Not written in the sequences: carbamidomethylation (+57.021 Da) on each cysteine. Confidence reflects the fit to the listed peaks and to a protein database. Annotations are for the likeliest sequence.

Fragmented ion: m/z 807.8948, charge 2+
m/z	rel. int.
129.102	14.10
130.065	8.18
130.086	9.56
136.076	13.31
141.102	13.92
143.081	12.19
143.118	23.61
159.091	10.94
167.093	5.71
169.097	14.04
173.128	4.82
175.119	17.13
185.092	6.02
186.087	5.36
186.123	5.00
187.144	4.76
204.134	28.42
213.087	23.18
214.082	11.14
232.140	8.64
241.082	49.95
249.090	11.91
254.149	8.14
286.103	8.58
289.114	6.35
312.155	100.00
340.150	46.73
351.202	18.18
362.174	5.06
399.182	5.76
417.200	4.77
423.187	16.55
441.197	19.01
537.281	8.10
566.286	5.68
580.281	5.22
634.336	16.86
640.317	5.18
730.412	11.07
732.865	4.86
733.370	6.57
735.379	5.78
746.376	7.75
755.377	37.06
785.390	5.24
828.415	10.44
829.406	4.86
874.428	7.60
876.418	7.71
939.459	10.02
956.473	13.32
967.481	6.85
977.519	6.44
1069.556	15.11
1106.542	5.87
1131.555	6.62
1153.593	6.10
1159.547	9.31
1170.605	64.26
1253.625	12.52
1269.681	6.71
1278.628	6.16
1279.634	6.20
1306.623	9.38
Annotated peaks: 175.119 = y1, 232.140 = y2, 735.379 = y6, 1106.542 = y8, 1253.625 = y9, 249.090 = b2, 362.174 = b3, 185.092 = b2-CH4SO
Peptide matches:
1) M[Oxidation]TIFEK[Glutaryl]ENFIGR (possible)

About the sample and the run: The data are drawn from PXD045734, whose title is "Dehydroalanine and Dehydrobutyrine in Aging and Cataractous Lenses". Biological source: Homo sapiens. Conditions of this sample: material: lens fiber cells; extract: urea-insoluble fraction; lens region: cortex. enzyme=trypsin. MS/MS on Q Exactive, fragmentation by HCD.